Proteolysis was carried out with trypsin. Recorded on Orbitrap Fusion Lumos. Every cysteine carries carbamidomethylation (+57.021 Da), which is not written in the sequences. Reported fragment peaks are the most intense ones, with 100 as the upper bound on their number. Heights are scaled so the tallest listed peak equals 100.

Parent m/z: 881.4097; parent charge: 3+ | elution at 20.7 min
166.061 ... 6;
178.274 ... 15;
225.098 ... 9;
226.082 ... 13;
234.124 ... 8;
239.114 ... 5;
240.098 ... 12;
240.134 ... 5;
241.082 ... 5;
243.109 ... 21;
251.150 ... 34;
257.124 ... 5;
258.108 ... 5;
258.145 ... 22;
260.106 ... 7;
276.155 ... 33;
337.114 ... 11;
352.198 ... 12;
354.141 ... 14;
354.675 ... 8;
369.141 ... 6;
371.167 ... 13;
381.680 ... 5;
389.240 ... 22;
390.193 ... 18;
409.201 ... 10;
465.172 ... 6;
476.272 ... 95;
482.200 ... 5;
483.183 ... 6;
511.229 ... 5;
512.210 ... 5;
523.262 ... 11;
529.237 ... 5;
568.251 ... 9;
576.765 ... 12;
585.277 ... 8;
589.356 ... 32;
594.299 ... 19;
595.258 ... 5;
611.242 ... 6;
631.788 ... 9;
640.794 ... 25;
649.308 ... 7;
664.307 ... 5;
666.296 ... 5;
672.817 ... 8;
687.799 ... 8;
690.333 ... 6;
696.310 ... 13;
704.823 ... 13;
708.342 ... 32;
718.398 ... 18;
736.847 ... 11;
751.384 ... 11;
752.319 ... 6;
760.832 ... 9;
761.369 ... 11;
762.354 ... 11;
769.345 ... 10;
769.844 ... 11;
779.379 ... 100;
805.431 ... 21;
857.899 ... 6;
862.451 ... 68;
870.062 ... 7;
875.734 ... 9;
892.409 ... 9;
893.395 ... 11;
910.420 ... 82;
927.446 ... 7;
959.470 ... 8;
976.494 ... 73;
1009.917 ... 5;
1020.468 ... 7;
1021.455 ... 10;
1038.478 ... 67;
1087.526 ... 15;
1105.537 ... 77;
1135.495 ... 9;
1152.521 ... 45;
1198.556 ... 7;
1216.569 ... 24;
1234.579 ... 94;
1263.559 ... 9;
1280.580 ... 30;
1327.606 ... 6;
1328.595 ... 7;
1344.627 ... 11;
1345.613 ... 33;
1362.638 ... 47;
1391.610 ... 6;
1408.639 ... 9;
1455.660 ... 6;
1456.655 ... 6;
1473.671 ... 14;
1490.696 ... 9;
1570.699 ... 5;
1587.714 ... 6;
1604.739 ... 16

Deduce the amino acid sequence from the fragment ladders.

The neutral mass of the precursor (m/z 881.4097, 3+) is 2641.207 Da.

Start at 19.018 (water plus a proton) and follow the y series from the C-terminus:
y2 276.155: +257.137 = possibly E + K, or R + T
y3 389.240: +113.085 = L/I
y4 476.272: +87.032 = S
y5 589.356: +113.084 = L/I
y6 718.398: +129.042 = E
y7 805.431: +87.033 = S
y8 862.451: +57.020 = G
y9 976.494: +114.043 = N
y10 1105.537: +129.043 = E
y11 1234.579: +129.042 = E
y12 1362.638: +128.059 = Q
y13 1490.696: +128.058 = Q
y14 1604.739: +114.043 = N
What is left from the last y ion to MH+: 1037.48 = residues not identified by this step

With a proton (1.007) as the starting point, the b ladder from the N-terminus reads:
b2 251.150: +250.143 = possibly H + L/I
b3 352.198: +101.048 = T
b5 523.262: +171.064 = possibly G + N
b6 594.299: +71.037 = A
b7 708.342: +114.043 = N
b8 779.379: +71.037 = A
b9 910.420: +131.041 = M
b10 1038.478: +128.058 = Q
b11 1152.521: +114.043 = N
b12 1280.580: +128.059 = Q
b13 1408.639: +128.059 = Q

From these steps alone: [250.143 Da]T[171.064 Da]ANAMQNQQEENGSELSL[257.137 Da]. Any L could be I.

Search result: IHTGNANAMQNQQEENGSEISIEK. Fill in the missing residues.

250.143 Da is IH, whose residues add up to 250.143.
171.064 Da is GN, whose residues add up to 171.064.
257.137 Da is EK, whose residues add up to 257.138.
Its calculated mass is 2641.204 Da, and the precursor gives 2641.207.

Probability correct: 0.99
Peak labels:
m/z 276.155: y2 +EK
m/z 389.240: y3 +I
m/z 476.272: y4 +S
m/z 589.356: y5 +I
m/z 718.398: y6 +E
m/z 805.431: y7 +S
m/z 862.451: y8 +G
m/z 976.494: y9 +N
m/z 1105.537: y10 +E
m/z 1234.579: y11 +E
m/z 1362.638: y12 +Q
m/z 1490.696: y13 +Q
m/z 1604.739: y14 +N
m/z 251.150: b2 +IH
m/z 352.198: b3 +T
m/z 523.262: b5 +GN
m/z 594.299: b6 +A
m/z 708.342: b7 +N
m/z 354.675: b7++
m/z 779.379: b8 +A
m/z 390.193: b8++
m/z 910.420: b9 +M
m/z 1038.478: b10 +Q
m/z 1152.521: b11 +N
m/z 576.765: b11++
m/z 1280.580: b12 +Q
m/z 640.794: b12++
m/z 1408.639: b13 +Q
m/z 704.823: b13++
m/z 769.345: b14++ +E
m/z 258.145: y2-H2O
m/z 959.470: y9-NH3
m/z 1087.526: y10-H2O
m/z 1216.569: y11-H2O
m/z 1344.627: y12-H2O
m/z 1345.613: y12-NH3
m/z 672.817: y12-H2O++
m/z 1473.671: y13-NH3
m/z 736.847: y13-H2O++
m/z 1587.714: y14-NH3
m/z 857.899: y15-H2O++
m/z 690.333: b7-H2O
m/z 761.369: b8-H2O
m/z 762.354: b8-NH3
m/z 381.680: b8-NH3++
m/z 892.409: b9-H2O
m/z 893.395: b9-NH3
m/z 1020.468: b10-H2O
m/z 1021.455: b10-NH3
m/z 511.229: b10-NH3++
m/z 1135.495: b11-NH3
m/z 568.251: b11-NH3++
m/z 1263.559: b12-NH3
m/z 631.788: b12-H2O++
m/z 1391.610: b13-NH3
m/z 696.310: b13-NH3++
m/z 760.832: b14-NH3++
m/z 751.384: a8
m/z 875.734: precursor-NH3+++
m/z 239.114: HT internal
m/z 240.098: QE-H2O internal
m/z 243.109: QN internal
m/z 257.124: QQ internal
m/z 258.108: QE internal
m/z 260.106: MQ internal
m/z 371.167: QNQ internal
m/z 769.844: b14++ isotope